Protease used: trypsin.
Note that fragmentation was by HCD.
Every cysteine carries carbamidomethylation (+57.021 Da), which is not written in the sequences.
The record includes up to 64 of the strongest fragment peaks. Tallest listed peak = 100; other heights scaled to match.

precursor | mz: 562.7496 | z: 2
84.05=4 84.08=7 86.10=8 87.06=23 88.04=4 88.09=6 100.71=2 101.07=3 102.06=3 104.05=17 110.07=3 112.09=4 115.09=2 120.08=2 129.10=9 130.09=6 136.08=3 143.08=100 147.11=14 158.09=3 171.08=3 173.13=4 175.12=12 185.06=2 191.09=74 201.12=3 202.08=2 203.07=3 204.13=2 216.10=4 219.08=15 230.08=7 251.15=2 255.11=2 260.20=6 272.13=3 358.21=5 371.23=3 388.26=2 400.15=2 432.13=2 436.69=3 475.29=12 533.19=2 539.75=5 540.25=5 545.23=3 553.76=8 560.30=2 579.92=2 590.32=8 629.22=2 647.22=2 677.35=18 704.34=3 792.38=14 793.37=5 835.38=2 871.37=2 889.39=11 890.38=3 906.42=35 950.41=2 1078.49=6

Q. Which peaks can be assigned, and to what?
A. 147.11 (y1 +K), 260.20 (y2 +L), 388.26 (y3 +Q), 475.29 (y4 +S), 590.32 (y5 +D), 677.35 (y6 +S), 792.38 (y7 +D), 906.42 (y8 +N), 219.08 (b2 +SM), 129.10 (y1-H2O), 130.09 (y1-NH3), 371.23 (y3-NH3), 889.39 (y8-NH3), 191.09 (a2), 185.06 (int(DS-H2O)), 202.08 (int(ND-CO)), 203.07 (int(DS)), 216.10 (int(SQ)), 230.08 (int(ND)), 84.05 (immonium Q-NH3), 84.08 (immonium K-NH3), 86.10 (immonium L/I), 87.06 (immonium N), 88.04 (immonium D), 101.07 (immonium Q), 104.05 (immonium M)

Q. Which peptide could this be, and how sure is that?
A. SMNDSDSQLK [secure, 99%]

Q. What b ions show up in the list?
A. b2.